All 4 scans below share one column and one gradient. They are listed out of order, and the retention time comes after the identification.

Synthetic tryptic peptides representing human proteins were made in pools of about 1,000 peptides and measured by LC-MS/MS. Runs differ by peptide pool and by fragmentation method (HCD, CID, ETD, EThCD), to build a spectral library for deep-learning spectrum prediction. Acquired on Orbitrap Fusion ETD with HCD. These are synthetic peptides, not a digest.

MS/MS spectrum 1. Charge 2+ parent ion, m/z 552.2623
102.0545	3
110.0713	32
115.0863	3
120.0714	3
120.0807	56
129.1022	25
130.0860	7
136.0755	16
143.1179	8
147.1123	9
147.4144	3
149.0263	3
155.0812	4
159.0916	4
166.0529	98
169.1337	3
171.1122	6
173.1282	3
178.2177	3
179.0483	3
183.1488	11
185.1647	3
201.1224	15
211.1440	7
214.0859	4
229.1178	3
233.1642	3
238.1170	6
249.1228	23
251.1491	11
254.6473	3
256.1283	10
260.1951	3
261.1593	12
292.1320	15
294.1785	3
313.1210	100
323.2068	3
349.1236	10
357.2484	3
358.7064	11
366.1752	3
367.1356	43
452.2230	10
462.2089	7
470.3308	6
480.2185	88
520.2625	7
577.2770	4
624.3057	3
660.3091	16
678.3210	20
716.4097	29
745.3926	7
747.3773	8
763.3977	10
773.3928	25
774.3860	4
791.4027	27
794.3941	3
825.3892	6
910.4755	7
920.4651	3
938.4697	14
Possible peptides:
#1 NDHLPTIFM[Oxidation] (prob. 0.99)
Assigned peaks: 102.0545 (y1-64) | 110.0713 (immonium H) | 120.0807 (immonium F) | 166.0529 (y1) | 183.1488 (internal LP-28) | 211.1440 (internal LP) | 233.1642 (internal IF-28) | 249.1228 (y2-64) | 251.1491 (internal HL) | 261.1593 (internal IF) | 313.1210 (y2) | 349.1236 (b3-18) | 366.1752 (internal DHL) | 367.1356 (b3) | 452.2230 (a4) | 462.2089 (b4-18) | 480.2185 (b4) | 520.2625 (p-64(2+)) | 577.2770 (b5) | 624.3057 (y5) | 660.3091 (b6-18) | 678.3210 (b6) | 763.3977 (a7) | 773.3928 (b7-18) | 774.3860 (b7-18 isotope) | 791.4027 (b7) | 910.4755 (a8) | 920.4651 (b8-18) | 938.4697 (b8)
Elution time: 39.9 minutes

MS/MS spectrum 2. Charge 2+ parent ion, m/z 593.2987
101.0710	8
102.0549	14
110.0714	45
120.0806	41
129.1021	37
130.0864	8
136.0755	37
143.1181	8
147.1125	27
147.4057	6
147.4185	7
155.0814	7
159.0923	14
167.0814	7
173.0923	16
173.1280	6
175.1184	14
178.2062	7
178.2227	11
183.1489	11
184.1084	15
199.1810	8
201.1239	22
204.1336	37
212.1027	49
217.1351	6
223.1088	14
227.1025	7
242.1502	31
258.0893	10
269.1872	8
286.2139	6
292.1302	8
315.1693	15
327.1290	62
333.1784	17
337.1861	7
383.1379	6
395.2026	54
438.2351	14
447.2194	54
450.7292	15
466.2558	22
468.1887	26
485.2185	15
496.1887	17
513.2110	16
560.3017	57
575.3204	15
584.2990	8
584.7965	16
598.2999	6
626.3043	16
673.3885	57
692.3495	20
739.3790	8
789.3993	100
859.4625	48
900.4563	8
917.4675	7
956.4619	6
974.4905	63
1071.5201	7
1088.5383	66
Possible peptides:
#1 PNDWLLNEGK (prob. 0.99)
Assigned peaks: 102.0549 (immonium E) | 129.1021 (y1-18) | 130.0864 (y1-17) | 147.1125 (y1) | 159.0923 (immonium W) | 184.1084 (a2) | 204.1336 (y2) | 212.1027 (b2) | 315.1693 (y3-18) | 327.1290 (b3) | 333.1784 (y3) | 447.2194 (y4) | 485.2185 (a4) | 496.1887 (b4-17) | 513.2110 (b4) | 560.3017 (y5) | 584.2990 (p-18(2+)) | 598.2999 (a5) | 626.3043 (b5) | 673.3885 (y6) | 739.3790 (b6) | 859.4625 (y7) | 974.4905 (y8) | 1071.5201 (y9-17) | 1088.5383 (y9)
Elution time: 35.6 minutes

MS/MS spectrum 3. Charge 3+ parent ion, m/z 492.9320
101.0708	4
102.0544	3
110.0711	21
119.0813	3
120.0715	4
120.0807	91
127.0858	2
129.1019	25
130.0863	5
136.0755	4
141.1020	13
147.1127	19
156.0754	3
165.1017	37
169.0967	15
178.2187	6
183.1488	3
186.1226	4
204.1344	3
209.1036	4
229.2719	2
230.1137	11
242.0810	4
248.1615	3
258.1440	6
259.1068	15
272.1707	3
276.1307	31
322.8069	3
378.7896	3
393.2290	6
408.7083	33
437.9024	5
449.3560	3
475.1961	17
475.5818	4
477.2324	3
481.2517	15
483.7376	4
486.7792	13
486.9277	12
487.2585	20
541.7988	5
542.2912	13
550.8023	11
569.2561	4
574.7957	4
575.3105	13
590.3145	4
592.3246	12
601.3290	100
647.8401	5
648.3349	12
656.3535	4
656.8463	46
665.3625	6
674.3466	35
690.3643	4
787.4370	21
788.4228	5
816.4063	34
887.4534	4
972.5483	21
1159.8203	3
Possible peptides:
#1 FQTQGKIGNQVEK (prob. 0.99)
Assigned peaks: 101.0708 (immonium Q) | 102.0544 (immonium E) | 120.0807 (immonium F) | 129.1019 (y1-18) | 130.0863 (y1-17) | 147.1127 (y1) | 186.1226 (internal GK) | 230.1137 (internal QT) | 258.1440 (y2-18) | 259.1068 (b2-17) | 276.1307 (b2) | 393.2290 (b7-18(2+)) | 486.7792 (y9(2+)) | 486.9277 (p-18(3+)) | 487.2585 (p-17(3+)) | 541.7988 (y10-18(2+)) | 542.2912 (y10-17(2+)) | 550.8023 (y10(2+)) | 592.3246 (b11-18(2+)) | 601.3290 (b11(2+)) | 656.3535 (y6-18) | 656.8463 (b12-18(2+)) | 665.3625 (y12(2+)) | 674.3466 (y6) | 690.3643 (b6) | 787.4370 (y7) | 972.5483 (y9)
Elution time: 17.8 minutes

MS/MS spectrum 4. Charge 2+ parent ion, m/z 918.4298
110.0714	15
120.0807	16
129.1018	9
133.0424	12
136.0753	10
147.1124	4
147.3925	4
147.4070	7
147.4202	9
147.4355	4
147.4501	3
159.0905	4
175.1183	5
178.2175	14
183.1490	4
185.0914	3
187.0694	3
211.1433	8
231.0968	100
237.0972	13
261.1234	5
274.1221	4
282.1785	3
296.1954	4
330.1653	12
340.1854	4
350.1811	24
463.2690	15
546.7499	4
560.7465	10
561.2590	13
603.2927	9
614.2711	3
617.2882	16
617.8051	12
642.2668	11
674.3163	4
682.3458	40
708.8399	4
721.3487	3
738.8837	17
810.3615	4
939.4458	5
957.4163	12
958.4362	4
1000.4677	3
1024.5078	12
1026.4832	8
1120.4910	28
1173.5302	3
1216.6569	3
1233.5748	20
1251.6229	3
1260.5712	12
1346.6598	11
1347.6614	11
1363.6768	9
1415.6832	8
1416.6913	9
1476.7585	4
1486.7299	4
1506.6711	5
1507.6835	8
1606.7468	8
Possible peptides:
#1 LGSC[Carbamidomethyl]SHPAFYLLC[Carbamidomethyl]VPD (prob. 0.99)
Assigned peaks: 110.0714 (immonium H) | 120.0807 (immonium F) | 133.0424 (immonium C(cam)) | 136.0753 (immonium Y) | 231.0968 (y2) | 274.1221 (internal LC[Carbamidomethyl]) | 330.1653 (y3) | 560.7465 (b10(2+)) | 603.2927 (y5) | 614.2711 (a6) | 617.2882 (b11(2+)) | 642.2668 (b6) | 810.3615 (b8) | 957.4163 (b9) | 1026.4832 (y8) | 1120.4910 (b10) | 1233.5748 (b11) | 1346.6598 (b12) | 1347.6614 (b12 isotope) | 1506.6711 (b13) | 1507.6835 (b13 isotope)
Elution time: 48.8 minutes